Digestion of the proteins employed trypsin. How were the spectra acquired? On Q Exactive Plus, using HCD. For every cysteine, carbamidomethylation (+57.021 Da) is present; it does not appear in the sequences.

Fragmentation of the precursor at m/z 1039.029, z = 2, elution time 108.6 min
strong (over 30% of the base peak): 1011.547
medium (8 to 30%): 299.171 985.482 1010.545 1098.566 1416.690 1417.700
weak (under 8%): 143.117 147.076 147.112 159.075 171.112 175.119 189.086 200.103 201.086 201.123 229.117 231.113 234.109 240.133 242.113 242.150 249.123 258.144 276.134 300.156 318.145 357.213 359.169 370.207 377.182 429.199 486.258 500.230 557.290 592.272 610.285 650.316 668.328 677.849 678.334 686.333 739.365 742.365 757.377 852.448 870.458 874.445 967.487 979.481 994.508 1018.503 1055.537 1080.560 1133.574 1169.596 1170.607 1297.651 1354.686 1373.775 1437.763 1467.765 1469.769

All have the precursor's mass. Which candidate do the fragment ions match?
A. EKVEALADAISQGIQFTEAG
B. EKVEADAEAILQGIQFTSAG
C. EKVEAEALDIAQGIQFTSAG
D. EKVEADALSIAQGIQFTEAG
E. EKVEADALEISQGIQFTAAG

C, EKVEAEALDIAQGIQFTSAG.

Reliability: near certain
What each peak is: y2 at 147.076; y3 at 234.109; y6 at 610.285; y10 at 979.481; b2 at 258.144; b3 at 357.213; b4 at 486.258; b5 at 557.290; b6 at 686.333; b7 at 757.377; b8 at 870.458; b9 at 985.482; b10 at 1098.566; b11 at 1169.596; b12 at 1297.651; b13 at 1354.686; b13++ at 677.849; b14 at 1467.765; y6-H2O at 592.272; b2-H2O at 240.133; b6-H2O at 668.328; b7-H2O at 739.365; b8-H2O at 852.448; b9-H2O at 967.487; b10-H2O at 1080.560; int. QGI at 299.171; int. VEA at 300.156; int. QFT-H2O at 359.169; int. IAQG at 370.207; int. QFT at 377.182; int. VEAE at 429.199; b11 13C at 1170.607